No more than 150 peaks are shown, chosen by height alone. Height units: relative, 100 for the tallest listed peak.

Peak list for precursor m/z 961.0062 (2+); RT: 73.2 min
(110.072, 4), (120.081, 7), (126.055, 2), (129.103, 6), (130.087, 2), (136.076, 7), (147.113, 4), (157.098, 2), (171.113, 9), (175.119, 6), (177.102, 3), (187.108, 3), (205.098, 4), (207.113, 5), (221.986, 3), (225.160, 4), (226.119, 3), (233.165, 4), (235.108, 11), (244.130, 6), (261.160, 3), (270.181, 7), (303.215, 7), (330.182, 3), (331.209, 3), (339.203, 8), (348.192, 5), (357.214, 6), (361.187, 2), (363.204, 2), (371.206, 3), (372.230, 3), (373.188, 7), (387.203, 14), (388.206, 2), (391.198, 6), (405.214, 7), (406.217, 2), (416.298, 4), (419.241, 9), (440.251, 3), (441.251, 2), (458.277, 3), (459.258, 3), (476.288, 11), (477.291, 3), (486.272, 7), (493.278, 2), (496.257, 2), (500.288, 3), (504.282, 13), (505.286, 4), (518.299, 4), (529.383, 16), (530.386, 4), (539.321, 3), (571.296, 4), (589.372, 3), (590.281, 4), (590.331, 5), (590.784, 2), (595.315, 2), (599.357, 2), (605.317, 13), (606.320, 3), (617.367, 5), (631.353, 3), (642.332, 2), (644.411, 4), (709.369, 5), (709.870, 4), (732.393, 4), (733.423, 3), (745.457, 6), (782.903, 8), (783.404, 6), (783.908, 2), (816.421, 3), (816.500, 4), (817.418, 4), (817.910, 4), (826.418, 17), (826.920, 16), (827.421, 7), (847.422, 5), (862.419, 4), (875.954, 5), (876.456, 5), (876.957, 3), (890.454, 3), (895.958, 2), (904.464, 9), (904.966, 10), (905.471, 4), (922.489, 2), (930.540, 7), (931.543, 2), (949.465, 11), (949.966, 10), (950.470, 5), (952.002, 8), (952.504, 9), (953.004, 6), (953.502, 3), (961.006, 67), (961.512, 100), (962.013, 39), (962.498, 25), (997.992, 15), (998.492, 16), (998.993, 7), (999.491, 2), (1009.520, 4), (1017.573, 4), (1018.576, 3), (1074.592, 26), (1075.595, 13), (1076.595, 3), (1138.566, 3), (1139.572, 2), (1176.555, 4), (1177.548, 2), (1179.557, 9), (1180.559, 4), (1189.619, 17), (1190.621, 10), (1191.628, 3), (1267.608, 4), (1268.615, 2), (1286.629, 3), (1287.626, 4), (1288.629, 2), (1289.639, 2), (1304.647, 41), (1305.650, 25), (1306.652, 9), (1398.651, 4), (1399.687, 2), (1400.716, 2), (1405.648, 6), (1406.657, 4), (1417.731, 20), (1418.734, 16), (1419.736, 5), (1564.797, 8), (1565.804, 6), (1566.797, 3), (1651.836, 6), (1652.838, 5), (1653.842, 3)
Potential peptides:
* IGVSFIDDGSNATDLLRK (99%)
Modifications: none | Calculated monoisotopic mass: 1919.9953 Da | Precursor error: +1.3 ppm | Backbone bonds with an ion: 17 of 17 | From protein: RNA-binding protein 45 (RBM45, Q8IUH3)
Annotation: imm F 120.081, y1-H2O+ 129.103, y1-NH3+ 130.087, y1+ 147.113, internal GV 157.098, b2+ 171.113, internal VS 187.108, internal SF-CO 207.113, internal GVS-H2O 226.119, internal FI-CO 233.165, internal SF 235.108, internal GVS 244.130, internal FI 261.160, b3+ 270.181, y2+ 303.215, internal SFI-H2O 330.182, b4-H2O+ 339.203, internal SFI 348.192, b4+ 357.214, internal GVSF 391.198, y3+ 416.298, a5+ 476.288, a5+ iso1 477.291, b5-H2O+ 486.272, y9-H2O++ 500.288, b5+ 504.282, b5+ iso1 505.286, y4+ 529.383, y4+ iso1 530.386, a6+ 589.372, y11++ 595.315, b6-H2O+ 599.357, b6+ 617.367, y5+ 644.411, y13++ 709.369, y13++ iso1 709.870, b7+ 732.393, y6+ 745.457, y14++ 782.903, y14++ iso1 783.404, y14++ iso2 783.908, y7+ 816.500, y15-H2O++ 817.418, y15++ 826.418, y15++ iso1 826.920, y15++ iso2 827.421, b8+ 847.422, y16++ 875.954, y16++ iso1 876.456, y16++ iso2 876.957, y17-NH3++ 895.958, y17++ 904.464, y17++ iso1 904.966, y17++ iso2 905.471, y8+ 930.540, y8+ iso1 931.543, parent-H2O++ 952.002, parent-H2O++ iso1 952.504, parent-H2O++ iso2 953.004, parent-H2O++ iso3 953.502, parent++ 961.006, parent++ iso1 961.512, parent++ iso2 962.013, y9+ 1017.573, y9+ iso1 1018.576, y10+ 1074.592, y10+ iso1 1075.595, y10+ iso2 1076.595, b12+ 1176.555, y11+ 1189.619, y11+ iso1 1190.621, y11+ iso2 1191.628, y12-H2O+ 1286.629, y12-NH3+ 1287.626, y12-NH3+ iso1 1288.629, y12-NH3+ iso2 1289.639, y12+ 1304.647, y12+ iso1 1305.650, y12+ iso2 1306.652, y13-NH3+ 1400.716, y13+ 1417.731, y13+ iso1 1418.734, y13+ iso2 1419.736, y14+ 1564.797, y14+ iso1 1565.804, y14+ iso2 1566.797, y15+ 1651.836, y15+ iso1 1652.838, y15+ iso2 1653.842
Further peaks fit a co-eluting peptide: GFVGYMEESGFLPHSHK (2+), giving b2+ 205.098, b4+ 361.187, y3+ 371.206, y5+ 605.317, y8+ 922.489, y9+ 1009.520, y10+ 1138.566, y11+ 1267.608, y12+ 1398.651

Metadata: This sample is of Homo sapiens origin. Sample conditions: material: bladder tissue; method: LC-MS/MS, Q Exactive HF. Proteolysis was carried out with trypsin. The spectra were recorded with HCD fragmentation.